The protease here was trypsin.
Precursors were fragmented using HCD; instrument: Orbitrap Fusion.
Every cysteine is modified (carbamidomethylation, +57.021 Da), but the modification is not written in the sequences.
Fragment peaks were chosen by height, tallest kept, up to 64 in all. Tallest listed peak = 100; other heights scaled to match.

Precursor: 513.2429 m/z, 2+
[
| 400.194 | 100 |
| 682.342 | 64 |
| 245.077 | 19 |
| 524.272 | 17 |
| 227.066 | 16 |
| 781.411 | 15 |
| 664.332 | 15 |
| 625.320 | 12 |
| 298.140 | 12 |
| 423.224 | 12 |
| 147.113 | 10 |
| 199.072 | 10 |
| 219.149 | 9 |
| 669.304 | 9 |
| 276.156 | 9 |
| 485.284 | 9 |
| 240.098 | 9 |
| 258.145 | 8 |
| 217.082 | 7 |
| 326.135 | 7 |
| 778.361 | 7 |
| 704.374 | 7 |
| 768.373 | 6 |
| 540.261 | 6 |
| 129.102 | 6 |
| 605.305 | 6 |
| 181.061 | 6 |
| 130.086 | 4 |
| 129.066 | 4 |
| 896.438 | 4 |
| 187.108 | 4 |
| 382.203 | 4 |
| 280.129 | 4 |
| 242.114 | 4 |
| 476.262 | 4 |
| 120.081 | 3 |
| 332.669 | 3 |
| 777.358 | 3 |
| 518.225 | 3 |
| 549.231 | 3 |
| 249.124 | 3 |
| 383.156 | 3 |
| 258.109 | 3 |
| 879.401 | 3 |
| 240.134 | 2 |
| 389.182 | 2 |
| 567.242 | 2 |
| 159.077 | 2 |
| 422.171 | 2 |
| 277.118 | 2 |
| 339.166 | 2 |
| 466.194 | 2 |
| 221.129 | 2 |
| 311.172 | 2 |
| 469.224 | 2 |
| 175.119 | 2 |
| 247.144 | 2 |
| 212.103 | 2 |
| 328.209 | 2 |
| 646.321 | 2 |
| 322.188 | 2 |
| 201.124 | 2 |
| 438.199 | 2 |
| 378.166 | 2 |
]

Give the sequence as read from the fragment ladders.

The precursor, m/z 513.2429 with charge state 2+, has neutral mass 1024.471 Da.

y-ion ladder, read starting at the C-terminus, from H2O plus a proton (19.018):
y1 147.113: +128.095 = K
y2 276.156: +129.043 = E
y3 423.224: +147.068 = F
y4 524.272: +101.048 = T
y5 625.320: +101.048 = T
y6 682.342: +57.022 = G
y7 781.411: +99.069 = V
y8 896.438: +115.027 = D
Gap between the last y ion and the whole peptide (MH+): 129.04 = E

The matching sequence is EDVGTTFEK, which has a calculated mass of 1024.471 Da.

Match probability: 99%
Labelled peaks:
  120.081 imm. F
  129.102 y1-H2O
  130.086 y1-NH3
  147.113 y1
  159.077 int. GT
  217.082 a2
  221.129 int. TF-CO
  227.066 b2-H2O
  245.077 b2
  249.124 int. TF
  258.145 y2-H2O
  276.156 y2
  277.118 int. FE
  326.135 b3-H2O
  332.669 y6-H2O 2+
  378.166 int. TFE
  382.203 y7-H2O 2+
  383.156 b4-H2O
  423.224 y3
  524.272 y4
  625.320 y5
  664.332 y6-H2O
  682.342 y6
  781.411 y7
  896.438 y8